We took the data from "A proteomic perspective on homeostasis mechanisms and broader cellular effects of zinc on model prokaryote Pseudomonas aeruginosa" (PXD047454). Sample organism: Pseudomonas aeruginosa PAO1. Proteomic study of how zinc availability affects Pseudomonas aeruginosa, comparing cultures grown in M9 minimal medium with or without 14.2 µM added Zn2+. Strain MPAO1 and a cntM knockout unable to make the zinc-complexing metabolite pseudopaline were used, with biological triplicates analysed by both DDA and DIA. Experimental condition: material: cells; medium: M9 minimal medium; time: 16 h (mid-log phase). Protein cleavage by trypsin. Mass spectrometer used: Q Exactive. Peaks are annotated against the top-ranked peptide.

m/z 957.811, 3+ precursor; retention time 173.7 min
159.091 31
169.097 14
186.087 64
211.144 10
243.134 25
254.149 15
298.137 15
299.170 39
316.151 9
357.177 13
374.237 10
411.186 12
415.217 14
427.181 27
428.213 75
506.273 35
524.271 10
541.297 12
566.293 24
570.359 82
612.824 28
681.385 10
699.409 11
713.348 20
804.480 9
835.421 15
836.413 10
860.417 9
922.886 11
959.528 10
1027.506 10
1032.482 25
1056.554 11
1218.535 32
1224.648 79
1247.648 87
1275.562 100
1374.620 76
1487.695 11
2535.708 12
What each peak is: {"298.137": "b3-H2O", "316.151": "b3", "374.237": "y3", "415.217": "b4", "427.181": "internal-PAEE", "570.359": "y5", "612.824": "y11++", "681.385": "y6-H2O", "699.409": "y6", "835.421": "b8", "1056.554": "y9", "1224.648": "y11"}
Candidate peptides:
#1 LSDVLSGYIDPDDGSLPAEEVEPVNLK	90%
Modifications: none
Molecular formula: C126H199N29O47
Backbone bonds with an ion: 8 of 26
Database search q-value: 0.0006
Protein: RNA polymerase sigma factor RpoD (rpoD, P26480)
Residues: 160-186
Measured neutral mass: 2870.411 Da
Order not shown by the fragments: L1-D3, L5-Y8, I9-L16, P17-A18, E19-V21, P23-V24, N25-K27
Apparently also in the isolation window: ANIEIVGGEGDFFNSFAK (2+), giving b2 186.087, b3 299.170, b4 428.213, b5 541.297, y5 566.293, y9 1032.482, y11 1218.535, y12 1275.562, y13 1374.620